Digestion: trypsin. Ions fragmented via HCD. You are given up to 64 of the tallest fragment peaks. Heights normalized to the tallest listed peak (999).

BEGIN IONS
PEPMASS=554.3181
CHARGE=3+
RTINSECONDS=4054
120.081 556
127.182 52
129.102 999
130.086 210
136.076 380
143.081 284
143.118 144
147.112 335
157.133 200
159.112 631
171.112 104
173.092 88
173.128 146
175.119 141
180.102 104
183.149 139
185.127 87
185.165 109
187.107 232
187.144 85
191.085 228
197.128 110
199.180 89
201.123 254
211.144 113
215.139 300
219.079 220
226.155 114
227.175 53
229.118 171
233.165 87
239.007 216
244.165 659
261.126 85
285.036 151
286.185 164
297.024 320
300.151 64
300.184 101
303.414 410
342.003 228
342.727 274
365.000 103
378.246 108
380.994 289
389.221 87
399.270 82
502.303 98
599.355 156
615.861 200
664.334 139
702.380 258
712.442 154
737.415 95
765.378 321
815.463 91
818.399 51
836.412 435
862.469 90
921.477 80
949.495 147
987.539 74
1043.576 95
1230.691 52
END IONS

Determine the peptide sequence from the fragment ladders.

Precursor (3+) at m/z 554.3181: neutral mass 1659.932 Da.

y series, read from the C-terminus, starting from water plus a proton (19.018):
y1 147.112: +128.094 = K
y2 244.165: +97.053 = P
y? 664.334: +420.169 = residues not identified by this step
y? 765.378: +101.044 = T
y? 836.412: +71.034 = A
y? 949.495: +113.083 = L/I
MH+ - last y ion: 711.44 = residues not identified by this step

We read the b series from the N-terminus, starting from a proton (1.007):
b2 261.126: +260.119 = a gap, perhaps L/I + M(+15.99), or P + Y
b3 389.221: +128.095 = K
b4 502.303: +113.082 = L/I
b5 599.355: +97.052 = P
b6 712.442: +113.087 = L/I

Together the steps give [gap 260.119]KLPLLAT[gap 420.169]PK, with each open stretch written as its mass. Read L as L or I.

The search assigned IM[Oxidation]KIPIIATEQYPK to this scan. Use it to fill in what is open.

Gap 260.119 -> IM[Oxidation] (260.119)
Gap 420.169 -> EQY (420.164)
Total: 1659.927 Da calculated, 1659.932 Da from the precursor.

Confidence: 0.99
Assigned peaks: y1-H2O (129.10) | y1-NH3 (130.09) | Y immonium (136.08) | y1 (147.11) | b2-CH4SO (197.13) | y2-H2O (226.16) | y2 (244.17) | b2 (261.13) | b5²⁺ (300.18) | b3 (389.22) | b4 (502.30) | b5 (599.36) | y5 (664.33) | b6 (712.44) | y6 (765.38) | y7-H2O (818.40) | y7 (836.41) | y8 (949.50)